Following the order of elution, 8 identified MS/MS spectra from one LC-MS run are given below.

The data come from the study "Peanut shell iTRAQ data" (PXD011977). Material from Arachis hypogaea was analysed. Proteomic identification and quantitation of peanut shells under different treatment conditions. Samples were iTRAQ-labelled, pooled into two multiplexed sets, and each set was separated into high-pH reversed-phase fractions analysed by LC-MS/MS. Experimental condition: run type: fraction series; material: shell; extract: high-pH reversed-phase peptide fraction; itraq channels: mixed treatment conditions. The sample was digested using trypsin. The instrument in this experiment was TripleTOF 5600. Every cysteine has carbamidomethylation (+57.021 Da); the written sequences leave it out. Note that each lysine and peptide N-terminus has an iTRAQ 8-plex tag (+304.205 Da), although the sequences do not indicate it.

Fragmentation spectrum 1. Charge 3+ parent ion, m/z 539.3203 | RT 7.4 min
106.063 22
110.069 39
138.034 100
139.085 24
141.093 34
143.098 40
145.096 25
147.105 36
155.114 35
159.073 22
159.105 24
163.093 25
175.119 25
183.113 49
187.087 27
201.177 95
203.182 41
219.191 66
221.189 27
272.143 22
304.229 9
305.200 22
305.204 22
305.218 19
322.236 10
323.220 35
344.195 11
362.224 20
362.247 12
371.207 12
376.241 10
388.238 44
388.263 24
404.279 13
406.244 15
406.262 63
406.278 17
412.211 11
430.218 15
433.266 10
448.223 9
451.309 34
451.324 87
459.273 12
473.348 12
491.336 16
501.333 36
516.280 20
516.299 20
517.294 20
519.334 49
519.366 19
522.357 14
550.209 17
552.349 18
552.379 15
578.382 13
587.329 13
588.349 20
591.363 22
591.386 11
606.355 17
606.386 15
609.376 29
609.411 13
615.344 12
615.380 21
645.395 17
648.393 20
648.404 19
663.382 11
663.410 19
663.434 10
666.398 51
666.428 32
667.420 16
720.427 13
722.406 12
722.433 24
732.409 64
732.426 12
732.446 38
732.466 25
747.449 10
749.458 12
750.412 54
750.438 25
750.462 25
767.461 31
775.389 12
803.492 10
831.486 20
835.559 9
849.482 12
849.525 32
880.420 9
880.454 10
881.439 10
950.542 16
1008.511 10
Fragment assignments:
451.324	y1 +K
552.379	y2 +T
609.376	y3 +G
305.200	y3++
666.398	y4 +G
767.461	y5 +T
406.262	b1 +T
606.386	b3 +IS
663.410	b4 +G
750.438	b5 +S
849.482	b6 +V
950.542	b7 +T
591.386	y3-H2O
648.404	y4-H2O
749.458	y5-H2O
501.333	b2-H2O
645.395	b4-H2O
732.426	b5-H2O
831.486	b6-H2O
578.382	a3
Proposed sequence: TISGSVTGGTK
Chance of being right: 0.99

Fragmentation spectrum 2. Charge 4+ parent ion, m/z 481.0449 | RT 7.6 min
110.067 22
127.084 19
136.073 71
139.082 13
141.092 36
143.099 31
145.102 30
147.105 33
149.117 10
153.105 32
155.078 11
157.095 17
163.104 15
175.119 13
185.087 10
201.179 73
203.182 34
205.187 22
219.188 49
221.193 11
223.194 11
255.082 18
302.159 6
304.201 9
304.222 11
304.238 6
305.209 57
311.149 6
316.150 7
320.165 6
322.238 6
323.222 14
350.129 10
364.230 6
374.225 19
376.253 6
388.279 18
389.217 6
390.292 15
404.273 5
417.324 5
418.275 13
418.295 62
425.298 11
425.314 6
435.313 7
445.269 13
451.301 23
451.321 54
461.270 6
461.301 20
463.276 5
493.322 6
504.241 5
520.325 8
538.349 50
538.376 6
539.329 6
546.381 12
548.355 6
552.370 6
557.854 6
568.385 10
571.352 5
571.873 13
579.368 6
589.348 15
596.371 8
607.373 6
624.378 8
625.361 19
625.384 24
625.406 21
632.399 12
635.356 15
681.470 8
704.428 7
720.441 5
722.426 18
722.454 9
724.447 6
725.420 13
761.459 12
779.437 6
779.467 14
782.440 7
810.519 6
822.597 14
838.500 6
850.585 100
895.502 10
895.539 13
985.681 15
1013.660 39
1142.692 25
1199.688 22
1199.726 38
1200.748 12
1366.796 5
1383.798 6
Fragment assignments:
451.321	y1 +K
538.349	y2 +S
625.384	y3 +S
722.426	y4 +P
779.467	y5 +G
418.295	b1 +I
850.585	b2 +K
1013.660	b3 +Y
1142.692	b4 +E
1199.726	b5 +G
1383.798	b7 +PS
607.373	y3-H2O
704.428	y4-H2O
761.459	y5-H2O
1366.796	b7-NH3
822.597	a2
985.681	a3
136.073	immonium Y
Proposed sequence: IKYEGPSSK
Chance of being right: 0.99

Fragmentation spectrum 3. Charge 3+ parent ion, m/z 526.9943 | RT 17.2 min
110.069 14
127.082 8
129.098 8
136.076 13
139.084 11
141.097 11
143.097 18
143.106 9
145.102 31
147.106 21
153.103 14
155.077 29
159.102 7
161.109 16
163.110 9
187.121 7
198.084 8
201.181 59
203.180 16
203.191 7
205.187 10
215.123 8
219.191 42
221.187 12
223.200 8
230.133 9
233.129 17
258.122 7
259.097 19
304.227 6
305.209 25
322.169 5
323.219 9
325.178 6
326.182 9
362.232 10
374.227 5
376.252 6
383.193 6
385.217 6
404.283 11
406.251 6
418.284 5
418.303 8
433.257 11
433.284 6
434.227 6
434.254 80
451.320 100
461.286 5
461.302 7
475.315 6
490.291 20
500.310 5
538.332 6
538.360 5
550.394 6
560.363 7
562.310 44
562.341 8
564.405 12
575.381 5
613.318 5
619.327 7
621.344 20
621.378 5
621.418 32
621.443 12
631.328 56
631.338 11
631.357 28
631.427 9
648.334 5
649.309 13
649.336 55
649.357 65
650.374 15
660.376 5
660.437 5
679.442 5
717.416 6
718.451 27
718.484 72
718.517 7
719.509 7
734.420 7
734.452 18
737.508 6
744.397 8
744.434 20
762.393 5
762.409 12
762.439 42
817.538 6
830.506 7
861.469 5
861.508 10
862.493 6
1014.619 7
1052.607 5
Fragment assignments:
451.320	y1 +K
564.405	y2 +I
621.418	y3 +G
718.484	y4 +P
817.538	y5 +V
434.254	b1 +E
562.310	b2 +Q
649.336	b3 +S
762.439	b4 +I
861.508	b5 +V
631.338	b3-H2O
621.344	a3
Proposed sequence: EQSIVPGIK
Chance of being right: 0.99

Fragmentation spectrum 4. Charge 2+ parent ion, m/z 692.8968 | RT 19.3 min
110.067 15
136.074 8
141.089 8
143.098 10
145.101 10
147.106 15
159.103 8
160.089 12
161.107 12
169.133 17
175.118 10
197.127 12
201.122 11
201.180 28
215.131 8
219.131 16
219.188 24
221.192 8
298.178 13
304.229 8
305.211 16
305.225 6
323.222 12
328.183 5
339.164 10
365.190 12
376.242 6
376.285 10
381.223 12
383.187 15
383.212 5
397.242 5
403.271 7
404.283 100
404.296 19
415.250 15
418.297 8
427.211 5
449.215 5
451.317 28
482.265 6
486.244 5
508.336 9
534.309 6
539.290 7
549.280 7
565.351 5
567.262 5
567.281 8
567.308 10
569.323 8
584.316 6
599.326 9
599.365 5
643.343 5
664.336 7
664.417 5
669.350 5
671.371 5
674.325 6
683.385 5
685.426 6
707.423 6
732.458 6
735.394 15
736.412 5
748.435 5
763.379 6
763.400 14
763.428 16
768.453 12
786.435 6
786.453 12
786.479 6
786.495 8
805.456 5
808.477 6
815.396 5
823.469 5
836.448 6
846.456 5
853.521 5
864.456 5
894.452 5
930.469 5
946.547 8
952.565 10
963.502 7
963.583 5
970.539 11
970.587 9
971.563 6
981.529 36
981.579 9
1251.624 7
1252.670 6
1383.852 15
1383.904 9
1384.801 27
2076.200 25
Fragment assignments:
219.131	y2 +TV
415.250	y4 +PV
981.529	y10
404.283	b1 +V
685.426	b4 +PPS
786.479	b5 +T
970.539	b7 +PS
201.122	y2-H2O
397.242	y4-H2O
963.502	y10-H2O
768.453	b5-H2O
376.285	a1
1384.801	parent
298.178	PVT internal
482.265	PSPVT internal
567.281	PPSTPS internal
Proposed sequence: VPPSTPSPVTV
Chance of being right: 0.99

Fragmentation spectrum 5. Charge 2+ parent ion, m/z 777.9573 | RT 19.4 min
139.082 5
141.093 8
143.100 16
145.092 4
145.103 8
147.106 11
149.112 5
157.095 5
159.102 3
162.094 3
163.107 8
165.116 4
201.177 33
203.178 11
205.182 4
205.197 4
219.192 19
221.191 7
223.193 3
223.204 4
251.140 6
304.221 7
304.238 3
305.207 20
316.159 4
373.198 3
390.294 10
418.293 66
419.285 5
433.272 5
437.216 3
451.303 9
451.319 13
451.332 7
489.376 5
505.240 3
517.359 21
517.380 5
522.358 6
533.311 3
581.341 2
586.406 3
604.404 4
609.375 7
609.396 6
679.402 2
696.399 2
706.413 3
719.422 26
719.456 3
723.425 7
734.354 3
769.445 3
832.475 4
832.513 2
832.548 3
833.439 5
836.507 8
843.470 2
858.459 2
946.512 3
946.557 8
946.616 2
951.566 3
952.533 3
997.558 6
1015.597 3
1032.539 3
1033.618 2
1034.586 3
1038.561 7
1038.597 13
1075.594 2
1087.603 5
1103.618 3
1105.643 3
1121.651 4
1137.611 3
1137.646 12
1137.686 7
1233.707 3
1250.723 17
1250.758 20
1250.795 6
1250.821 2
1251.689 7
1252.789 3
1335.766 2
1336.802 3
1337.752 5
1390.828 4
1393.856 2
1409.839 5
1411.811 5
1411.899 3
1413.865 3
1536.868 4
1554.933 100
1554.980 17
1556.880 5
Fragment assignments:
451.319	y1 +K
522.358	y2 +A
609.396	y3 +S
723.425	y4 +N
836.507	y5 +L
1038.561	y7 +SD
1137.646	y8 +V
418.293	b1 +L
517.359	b2 +V
604.404	b3 +S
719.422	b4 +D
832.513	b5 +L
946.557	b6 +N
706.413	y4-NH3
1087.603	b8-NH3
489.376	a2
769.445	parent-NH3++
1554.933	parent
Proposed sequence: LVSDLNSAK
Chance of being right: 0.99

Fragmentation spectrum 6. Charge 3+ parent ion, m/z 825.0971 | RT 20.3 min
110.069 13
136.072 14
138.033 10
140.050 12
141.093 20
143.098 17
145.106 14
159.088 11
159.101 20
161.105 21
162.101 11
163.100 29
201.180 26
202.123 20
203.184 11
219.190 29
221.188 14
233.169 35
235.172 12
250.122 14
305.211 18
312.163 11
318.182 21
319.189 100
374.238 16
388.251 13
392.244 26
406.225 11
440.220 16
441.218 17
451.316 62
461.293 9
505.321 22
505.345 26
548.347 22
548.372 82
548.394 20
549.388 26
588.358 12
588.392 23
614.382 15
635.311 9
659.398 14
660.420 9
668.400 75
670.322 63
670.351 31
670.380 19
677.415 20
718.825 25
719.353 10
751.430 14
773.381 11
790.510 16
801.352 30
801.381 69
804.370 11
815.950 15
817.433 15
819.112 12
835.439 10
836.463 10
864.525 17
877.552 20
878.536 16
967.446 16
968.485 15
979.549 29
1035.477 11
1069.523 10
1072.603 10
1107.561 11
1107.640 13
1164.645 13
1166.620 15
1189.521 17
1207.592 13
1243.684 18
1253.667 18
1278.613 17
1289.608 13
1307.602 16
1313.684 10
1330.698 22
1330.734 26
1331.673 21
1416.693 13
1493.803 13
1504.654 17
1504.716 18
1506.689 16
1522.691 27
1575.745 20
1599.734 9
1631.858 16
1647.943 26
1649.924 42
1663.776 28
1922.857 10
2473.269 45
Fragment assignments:
451.316	y1 +K
588.392	y2 +H
751.430	y3 +Y
1166.620	y8
1253.667	y9 +S
505.321	b2 +TV
668.400	b3 +Y
864.525	b5 +PV
979.549	b6 +D
1493.803	b11
819.112	parent-H2O+++
110.069	immonium H
Proposed sequence: TVYPVDQLSADGTAYHK
Chance of being right: 0.90

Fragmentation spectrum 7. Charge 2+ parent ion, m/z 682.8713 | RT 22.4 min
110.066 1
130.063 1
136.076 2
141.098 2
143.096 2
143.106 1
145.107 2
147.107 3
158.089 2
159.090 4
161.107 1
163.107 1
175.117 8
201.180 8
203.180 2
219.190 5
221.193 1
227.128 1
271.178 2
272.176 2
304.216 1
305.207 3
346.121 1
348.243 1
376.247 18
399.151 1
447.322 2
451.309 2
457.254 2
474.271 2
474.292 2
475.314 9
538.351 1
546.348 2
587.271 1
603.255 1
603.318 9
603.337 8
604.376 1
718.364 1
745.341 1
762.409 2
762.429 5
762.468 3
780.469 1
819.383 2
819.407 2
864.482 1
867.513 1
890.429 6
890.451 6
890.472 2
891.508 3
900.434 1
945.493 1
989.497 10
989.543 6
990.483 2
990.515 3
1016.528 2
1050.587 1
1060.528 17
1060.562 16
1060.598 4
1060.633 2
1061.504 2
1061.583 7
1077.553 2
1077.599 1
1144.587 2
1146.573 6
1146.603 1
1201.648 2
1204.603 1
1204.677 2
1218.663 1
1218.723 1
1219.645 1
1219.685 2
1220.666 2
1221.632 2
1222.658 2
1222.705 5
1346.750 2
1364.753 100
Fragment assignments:
175.117	y1 +R
474.271	y3 +WL
603.318	y4 +E
718.364	y5 +D
819.407	y6 +T
890.429	y7 +A
989.497	y8 +V
376.247	b1 +A
475.314	b2 +V
546.348	b3 +A
762.429	b5 +TD
1077.553	b7 +EW
158.089	y1-NH3
271.178	y2-NH3
457.254	y3-NH3
447.322	a2
346.121	TDE internal
159.090	immonium W
305.207	whole tag
Proposed sequence: AVATDEWLR
Chance of being right: 0.99

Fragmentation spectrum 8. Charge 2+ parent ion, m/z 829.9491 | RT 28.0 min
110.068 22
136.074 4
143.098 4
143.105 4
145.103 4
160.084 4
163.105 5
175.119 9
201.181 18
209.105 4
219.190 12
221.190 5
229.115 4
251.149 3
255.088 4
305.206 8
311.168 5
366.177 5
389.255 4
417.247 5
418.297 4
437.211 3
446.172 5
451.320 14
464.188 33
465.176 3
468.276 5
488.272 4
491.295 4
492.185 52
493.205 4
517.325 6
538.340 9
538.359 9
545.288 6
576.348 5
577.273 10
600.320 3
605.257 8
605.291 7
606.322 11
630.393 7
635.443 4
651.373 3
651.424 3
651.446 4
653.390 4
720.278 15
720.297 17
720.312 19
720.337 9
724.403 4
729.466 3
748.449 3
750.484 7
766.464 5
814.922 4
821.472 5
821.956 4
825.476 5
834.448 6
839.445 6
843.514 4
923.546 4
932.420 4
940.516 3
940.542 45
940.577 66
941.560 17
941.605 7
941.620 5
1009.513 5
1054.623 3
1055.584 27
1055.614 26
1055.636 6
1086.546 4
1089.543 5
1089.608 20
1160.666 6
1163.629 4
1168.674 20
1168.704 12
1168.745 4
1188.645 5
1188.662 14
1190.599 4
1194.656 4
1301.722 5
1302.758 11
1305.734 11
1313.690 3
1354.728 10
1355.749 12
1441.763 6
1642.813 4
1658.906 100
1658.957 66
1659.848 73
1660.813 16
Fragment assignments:
451.320	y1 +K
766.464	y4 +DSL
491.295	b1 +W
606.322	b2 +D
748.449	y4-H2O
1190.599	b8-H2O
Proposed sequence: WDSSLDSLK
Chance of being right: 0.90